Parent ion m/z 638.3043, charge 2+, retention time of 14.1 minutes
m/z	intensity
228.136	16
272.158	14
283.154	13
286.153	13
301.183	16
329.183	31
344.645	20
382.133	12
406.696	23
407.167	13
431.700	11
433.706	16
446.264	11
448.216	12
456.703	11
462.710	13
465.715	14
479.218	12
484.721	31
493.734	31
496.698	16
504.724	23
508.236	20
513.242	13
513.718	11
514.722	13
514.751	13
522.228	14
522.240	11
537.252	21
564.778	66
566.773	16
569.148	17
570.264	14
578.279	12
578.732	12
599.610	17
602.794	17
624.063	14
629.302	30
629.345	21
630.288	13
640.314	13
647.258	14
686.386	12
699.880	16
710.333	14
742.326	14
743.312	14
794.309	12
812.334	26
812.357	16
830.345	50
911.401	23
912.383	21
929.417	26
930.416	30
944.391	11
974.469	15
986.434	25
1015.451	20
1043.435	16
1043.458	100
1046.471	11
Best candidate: FHQDQSSVGGLT
Certainty: 99%
Could also be: none close
Formula: C54H82N16O20
Theoretical neutral mass: 1274.5891 Da
Error: +3.9 ppm
Intensity explained: 47%
Cleavages seen: 6 of 11
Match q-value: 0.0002
Taxon: Mus musculus
Neutral mass: 1274.594 Da
Order taken from the database: H2-S6, L11-T12
Marked peaks:
1043.458 b10
564.778 y11^2+
830.345 b7
484.721 b9-H2O^2+
329.183 y4-H2O
629.302 parent-H2O^2+
930.416 b8 iso1
812.334 b7-H2O
929.417 b8
986.434 b9
911.401 b8-H2O
912.383 b8-NH3
228.136 int(GGL)
743.312 b6
272.158 y3-H2O
570.264 b11-NH3^2+
522.228 b10^2+
407.167 b7-NH3^2+
446.264 y5
513.718 b10-NH3^2+
456.703 b8-NH3^2+

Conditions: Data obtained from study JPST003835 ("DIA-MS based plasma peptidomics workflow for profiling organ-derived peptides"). Organism(s): Mus musculus. Protease: none. Spectra from timsTOF HT.